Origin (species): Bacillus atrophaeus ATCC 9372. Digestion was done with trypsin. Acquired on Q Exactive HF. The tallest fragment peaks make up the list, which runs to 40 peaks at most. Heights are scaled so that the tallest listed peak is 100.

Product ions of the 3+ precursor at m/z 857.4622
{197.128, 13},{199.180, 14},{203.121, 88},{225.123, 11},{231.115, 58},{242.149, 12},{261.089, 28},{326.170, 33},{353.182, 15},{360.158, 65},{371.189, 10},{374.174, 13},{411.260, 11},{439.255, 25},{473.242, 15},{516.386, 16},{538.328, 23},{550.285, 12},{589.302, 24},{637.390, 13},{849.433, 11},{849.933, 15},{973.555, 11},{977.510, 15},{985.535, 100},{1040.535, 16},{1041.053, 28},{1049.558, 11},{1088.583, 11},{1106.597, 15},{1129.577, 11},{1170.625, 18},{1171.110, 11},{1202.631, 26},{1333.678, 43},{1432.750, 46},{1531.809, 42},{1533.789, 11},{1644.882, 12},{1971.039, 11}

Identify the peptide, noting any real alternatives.
1. VMELQPDLIVVMNDENVDKLKK: high

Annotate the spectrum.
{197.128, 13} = none,{199.180, 14} = none,{203.121, 88} = a2,{225.123, 11} = none,{231.115, 58} = b2,{242.149, 12} = internal LQ,{261.089, 28} = internal ME,{326.170, 33} = internal PDL,{353.182, 15} = internal ELQ-H2O,{360.158, 65} = b3,{371.189, 10} = internal ELQ,{374.174, 13} = internal MEL,{411.260, 11} = none,{439.255, 25} = internal PDLI,{473.242, 15} = b4,{516.386, 16} = y4,{538.328, 23} = none,{550.285, 12} = none,{589.302, 24} = none,{637.390, 13} = internal PDLIVV,{849.433, 11} = none,{849.933, 15} = none,{973.555, 11} = y8,{977.510, 15} = none,{985.535, 100} = y17^2+,{1040.535, 16} = none,{1041.053, 28} = y18-NH3^2+,{1049.558, 11} = y18^2+,{1088.583, 11} = y9,{1106.597, 15} = none,{1129.577, 11} = none,{1170.625, 18} = y20^2+,{1171.110, 11} = none,{1202.631, 26} = y10,{1333.678, 43} = y11,{1432.750, 46} = y12,{1531.809, 42} = y13,{1533.789, 11} = none,{1644.882, 12} = y14,{1971.039, 11} = none

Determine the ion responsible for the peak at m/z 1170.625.
Assignment for m/z 1170.625: y20^2+, i.e. the last 20 residues (ELQPDLIVVMNDENVDKLKK), charge 2+.

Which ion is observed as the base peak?
The signal at m/z 985.535 corresponds to y17^2+, namely the last 17 residues (PDLIVVMNDENVDKLKK), charge 2+.